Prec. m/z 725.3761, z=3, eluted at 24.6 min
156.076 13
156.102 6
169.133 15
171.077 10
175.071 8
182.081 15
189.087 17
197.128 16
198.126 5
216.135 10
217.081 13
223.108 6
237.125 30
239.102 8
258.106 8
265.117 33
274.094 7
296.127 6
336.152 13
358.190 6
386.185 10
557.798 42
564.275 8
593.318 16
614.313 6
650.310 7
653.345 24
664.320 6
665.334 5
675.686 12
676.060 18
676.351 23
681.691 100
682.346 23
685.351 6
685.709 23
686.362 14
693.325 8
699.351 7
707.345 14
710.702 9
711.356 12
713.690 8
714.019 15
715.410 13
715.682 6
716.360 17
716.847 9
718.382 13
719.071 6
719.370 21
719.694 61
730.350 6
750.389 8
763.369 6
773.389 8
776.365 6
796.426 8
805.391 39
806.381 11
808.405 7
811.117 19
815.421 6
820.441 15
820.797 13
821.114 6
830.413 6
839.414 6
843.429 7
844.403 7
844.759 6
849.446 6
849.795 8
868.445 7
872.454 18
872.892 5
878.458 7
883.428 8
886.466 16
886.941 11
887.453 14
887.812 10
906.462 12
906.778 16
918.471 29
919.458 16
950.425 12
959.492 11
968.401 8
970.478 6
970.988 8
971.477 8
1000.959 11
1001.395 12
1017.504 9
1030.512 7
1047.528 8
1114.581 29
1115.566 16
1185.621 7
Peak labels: y6 718.382, y8 +NS 919.458, y13 2+ 808.405, y16 3+ +SVR 653.345, b2 +SE 217.081, b6 2+ 358.190, b9 2+ +PWE 564.275, b11 2+ +KN 685.351, b15 2+ 886.466, y3-NH3 386.185, y9-NH3 1030.512, y16-NH3 2+ 970.988, b11-H2O 2+ 676.351, a2 189.087, precursor-H2O 3+ 719.370, precursor-NH3 3+ 719.694
Call: SESVRRPWEKNSTTLPRM [90%]
Molecular formula: C92H152N30O29S | Theoretical neutral mass: 2173.1062 Da | Precursor mass error: +0.1 ppm | Matched intensity: 19% | Source protein: Vasodilator-stimulated phosphoprotein (VASP, P50552) | Protein positions: 303-320 | Species: Homo sapiens | Neutral mass: 2173.106 Da | Stretches of unproven order: S1-E2, S3-R5, P7-E9, T13-L15, P16-M18

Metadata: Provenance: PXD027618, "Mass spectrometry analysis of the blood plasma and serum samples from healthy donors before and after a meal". Source species: Homo sapiens. The sample: material: blood serum; clinical group: healthy; extract: endogenous peptides (below 10 kDa ultrafiltrate, C18 desalted). The peptides were measured without protease digestion. Instrument = Q Exactive HF.